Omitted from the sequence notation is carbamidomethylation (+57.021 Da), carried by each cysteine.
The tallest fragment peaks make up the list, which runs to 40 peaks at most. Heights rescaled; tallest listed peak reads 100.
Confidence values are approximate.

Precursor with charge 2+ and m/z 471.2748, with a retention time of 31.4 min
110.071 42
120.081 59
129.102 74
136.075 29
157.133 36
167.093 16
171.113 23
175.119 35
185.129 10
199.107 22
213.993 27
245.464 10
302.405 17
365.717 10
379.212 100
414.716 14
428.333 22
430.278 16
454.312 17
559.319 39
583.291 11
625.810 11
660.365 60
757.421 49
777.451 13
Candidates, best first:
- ALPTEAALR - 0.99
Modifications: none; Explained intensity: 51%; Observed mass: 940.535 Da; Cleavage: one end was not made by the enzyme; Stretches of unproven order: A1-L2, A6-L8
Peak labels: a2 at 157.13, int PT-28 at 171.11, y1 at 175.12, b2 at 185.13, int PT at 199.11, y7^2 at 379.21, y4 at 430.28, y5 at 559.32, y6 at 660.37, y7 at 757.42

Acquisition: Source species: Homo sapiens. Sample details: material: synovial fluid; clinical group: knee osteoarthritis. Proteolysis was carried out with trypsin. Note that the data were acquired on Q Exactive HF-X with HCD fragmentation.